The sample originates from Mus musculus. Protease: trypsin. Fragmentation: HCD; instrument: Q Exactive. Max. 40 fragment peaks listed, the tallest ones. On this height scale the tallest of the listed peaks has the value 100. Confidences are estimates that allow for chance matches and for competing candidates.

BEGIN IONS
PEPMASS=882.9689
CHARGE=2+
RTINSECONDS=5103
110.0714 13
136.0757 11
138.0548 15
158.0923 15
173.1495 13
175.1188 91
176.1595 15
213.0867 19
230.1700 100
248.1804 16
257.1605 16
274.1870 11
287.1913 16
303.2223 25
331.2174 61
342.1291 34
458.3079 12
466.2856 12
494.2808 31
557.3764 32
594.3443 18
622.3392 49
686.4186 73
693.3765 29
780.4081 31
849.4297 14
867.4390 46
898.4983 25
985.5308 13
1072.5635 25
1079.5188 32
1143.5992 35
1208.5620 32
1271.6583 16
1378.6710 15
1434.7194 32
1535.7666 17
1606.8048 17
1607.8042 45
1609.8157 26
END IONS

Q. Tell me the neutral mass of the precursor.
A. That works out to 1763.923 Da: (m/z − 1.00728) × 2.

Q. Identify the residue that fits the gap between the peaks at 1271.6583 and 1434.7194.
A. The interval measures 163.0611 and matches tyrosine (Y), residue mass 163.0633.

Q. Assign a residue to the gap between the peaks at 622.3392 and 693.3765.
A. Gap: 71.0373 | Match: alanine (A) | Residue mass: 71.0371

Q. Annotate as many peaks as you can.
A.
y1	175.1188
y2	274.1870
y4	458.3079
y5	557.3764
y6	686.4186
y8	898.4983
y9	985.5308
y10	1072.5635
y11	1143.5992
y12	1271.6583
y13	1434.7194
b1	331.2174
b2	494.2808
b3	622.3392
b4	693.3765
b5	780.4081
b6	867.4390
b8	1079.5188
b9	1208.5620
b11	1378.6710
y1-NH3	158.0923
y2-NH3	257.1605
b6-H2O	849.4297
a1	303.2223
a2	466.2856
a3	594.3443
int PD	213.0867
int PDE	342.1291
immonium Y	136.0757
tag ion	230.1700

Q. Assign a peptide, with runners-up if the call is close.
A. [+229.1629]-TYQASSPDEVALVR
Match probability: 0.99

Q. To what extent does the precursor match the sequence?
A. The computed m/z is 882.9701; the error is therefore -1.4 ppm.

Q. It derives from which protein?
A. Probable phospholipid-transporting ATPase IIB (Atp9b, P98195), residues 582 to 595.

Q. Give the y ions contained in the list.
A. y1, y2, y4, y5, y6, y8, y9, y10, y11, y12 and y13.

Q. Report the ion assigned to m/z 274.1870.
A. The ion y2 accounts for m/z 274.1870: the last 2 residues (VR), charge 1+.